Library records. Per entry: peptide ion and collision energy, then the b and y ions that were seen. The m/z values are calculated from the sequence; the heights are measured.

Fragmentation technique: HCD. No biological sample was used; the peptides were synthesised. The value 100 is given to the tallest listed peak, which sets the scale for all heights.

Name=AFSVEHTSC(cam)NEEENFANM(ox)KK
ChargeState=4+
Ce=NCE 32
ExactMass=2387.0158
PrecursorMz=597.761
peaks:
147.113[30.35%] y1
219.113[75.29%] b2
275.208[7.87%] y2
304.165[4.50%] y5++
306.145[10.11%] b3
377.699[16.86%] y6++
422.243[10.11%] y3
434.721[24.72%] y7++
499.242[13.49%] y8++
536.286[31.47%] y4
563.763[15.73%] y9++
607.323[70.80%] y5
618.930[16.86%] y15+++
628.285[8.99%] y10++
661.944[14.61%] y16+++
685.306[3.37%] y11++
694.967[10.11%] y17+++
723.977[100.00%] y18+++
754.392[35.96%] y6
765.322[10.11%] y12++
772.362[8.99%] b7
773.000[14.61%] y19+++
808.838[15.73%] y13++
859.361[26.98%] y14++
868.435[42.70%] y7
927.891[20.23%] y15++
983.897[4.50%] b17++
992.412[13.49%] y16++
997.477[26.98%] y8
1126.520[11.24%] y9

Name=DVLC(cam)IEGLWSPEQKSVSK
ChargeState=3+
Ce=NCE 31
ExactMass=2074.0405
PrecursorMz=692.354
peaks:
147.113[12.00%] y1
215.103[100.00%] b2
234.145[26.00%] y2
328.187[23.00%] b3
333.213[3.00%] y3
420.245[16.00%] y4
451.751[29.00%] y8++
488.217[11.00%] b4
495.267[10.00%] y9++
548.340[6.00%] y5
588.306[15.00%] y10++
673.359[28.00%] y12++
676.399[8.00%] y6
737.880[48.00%] y13++
794.422[56.98%] y14++
874.438[66.02%] y15++
902.494[83.01%] y8
930.980[31.01%] y16++
989.526[62.01%] y9
1175.605[41.99%] y10
1288.690[3.00%] y11
1345.711[16.00%] y12

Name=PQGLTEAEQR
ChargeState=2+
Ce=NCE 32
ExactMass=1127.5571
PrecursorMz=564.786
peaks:
175.119[6.00%] y1
226.119[49.00%] b2
283.140[21.00%] b3
303.178[20.00%] y2
367.177[2.00%] y6++
396.224[9.00%] b4
432.220[4.00%] y3
497.272[1.00%] b5
503.257[18.01%] y4
516.259[4.00%] y9++
626.314[2.00%] b6
632.300[15.00%] y5
697.352[1.00%] b7
733.348[39.99%] y6
826.394[1.00%] b8
846.432[11.00%] y7
903.453[100.00%] y8
1031.512[21.00%] y9

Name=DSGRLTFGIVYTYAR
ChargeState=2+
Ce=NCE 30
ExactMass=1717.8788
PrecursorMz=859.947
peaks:
175.119[14.00%] y1
203.066[1.00%] b2
246.156[2.00%] y2
409.219[2.00%] y3
416.189[5.00%] b4
510.267[2.00%] y4
523.785[2.00%] b10++
529.273[1.00%] b5
673.330[4.00%] y5
758.917[3.00%] y13++
772.399[4.00%] y6
802.433[100.00%] y14++
834.410[2.00%] b8
885.483[1.00%] y7
942.504[8.00%] y8
947.495[5.00%] b9
1046.563[5.00%] b10
1089.573[7.00%] y9
1190.620[8.00%] y10
1209.626[3.00%] b11
1303.704[7.00%] y11
1310.674[2.00%] b12
1544.774[3.00%] b14

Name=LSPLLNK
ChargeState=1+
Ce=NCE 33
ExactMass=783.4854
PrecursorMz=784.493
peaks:
147.113[6.00%] y1
201.123[2.00%] b2
261.156[41.99%] y2
298.176[22.00%] b3
374.240[40.99%] y3
411.260[37.01%] b4
487.324[6.00%] y4
524.344[14.00%] b5
584.377[100.00%] y5
638.387[4.00%] b6
671.409[13.00%] y6

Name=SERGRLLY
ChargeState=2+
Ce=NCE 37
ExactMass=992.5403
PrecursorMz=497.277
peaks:
182.081[100.00%] y1
217.082[22.00%] b2
293.656[66.02%] b5++
295.165[12.00%] y2
350.198[18.01%] b6++
373.183[10.00%] b3
389.240[34.01%] y6++
406.741[18.99%] b7++
453.761[7.00%] y7++
564.350[2.00%] y4
586.306[2.00%] b5
621.372[39.99%] y5
699.390[2.00%] b6

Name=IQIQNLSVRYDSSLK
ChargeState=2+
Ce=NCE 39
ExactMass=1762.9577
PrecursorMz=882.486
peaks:
147.113[25.00%] y1
242.150[100.00%] b2
260.197[9.00%] y2
347.229[3.00%] y3
355.234[8.00%] b3
434.261[12.00%] y4
483.293[2.00%] b4
549.288[3.00%] y5
597.336[1.00%] b5
712.351[5.00%] y6
868.452[4.00%] y7
967.521[4.00%] y8
1054.553[11.00%] y9
1167.637[7.00%] y10
1281.680[17.00%] y11
1330.711[6.00%] b11
1409.738[11.00%] y12
1504.775[3.00%] b13
1522.822[9.00%] y13

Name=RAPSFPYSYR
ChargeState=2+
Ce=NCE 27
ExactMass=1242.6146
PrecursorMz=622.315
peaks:
175.119[100.00%] y1
228.146[37.01%] b2
328.679[9.00%] b6++
338.182[10.00%] y2
410.211[7.00%] b7++
412.230[7.00%] b4
425.214[6.00%] y3
453.727[8.00%] b8++
508.745[31.01%] y8++
544.264[7.00%] y9++
559.299[66.02%] b5
656.352[4.00%] b6
685.330[29.00%] y5
819.415[39.99%] b7
832.399[9.00%] y6
906.447[41.99%] b8
919.431[6.00%] y7
1016.484[87.01%] y8
1069.510[50.00%] b9
1087.521[85.99%] y9

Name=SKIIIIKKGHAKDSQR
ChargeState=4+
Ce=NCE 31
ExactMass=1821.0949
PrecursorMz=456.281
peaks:
175.119[8.95%] y1
216.134[35.82%] b2
303.178[1.49%] y2
317.169[8.95%] y5++
329.218[17.91%] b3
342.853[1.49%] y9+++
352.688[13.43%] y6++
385.551[7.46%] y10+++
390.210[25.37%] y3
397.264[1.49%] b11+++
421.217[7.46%] y7++
423.246[7.46%] y11+++
439.962[7.46%] b12+++
442.302[20.90%] b4
449.728[25.37%] y8++
460.941[43.29%] y12+++
478.305[1.49%] b13+++
498.635[58.20%] y13+++
505.237[43.29%] y4
513.776[65.67%] y9++
536.330[100.00%] y14+++
555.386[16.42%] b5
559.874[2.98%] b10++
577.823[80.62%] y10++
579.028[10.45%] y15+++
633.331[16.42%] y5
634.365[71.63%] y11++
668.471[2.98%] b6
690.907[95.51%] y12++
704.369[10.45%] y6
747.449[16.42%] y13++
803.991[1.49%] y14++
841.427[4.48%] y7
898.449[11.94%] y8
1026.544[4.48%] y9

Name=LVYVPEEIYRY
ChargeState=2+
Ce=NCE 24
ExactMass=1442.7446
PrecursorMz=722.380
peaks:
213.160[23.00%] b2
338.182[1.00%] y2
376.223[60.99%] b3
475.292[24.00%] b4
485.237[28.00%] y7++
501.246[2.00%] y3
534.772[5.00%] y8++
614.330[1.00%] y4
616.303[3.00%] y9++
631.843[1.00%] b10++
743.372[1.00%] y5
872.415[2.00%] y6
969.468[100.00%] y7
1068.536[10.00%] y8
1231.599[21.00%] y9

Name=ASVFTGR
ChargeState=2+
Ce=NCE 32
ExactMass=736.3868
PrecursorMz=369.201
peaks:
159.076[13.00%] b2
175.119[48.00%] y1
232.140[10.00%] y2
333.188[35.01%] y3
480.257[100.00%] y4
579.325[30.00%] y5
666.357[15.00%] y6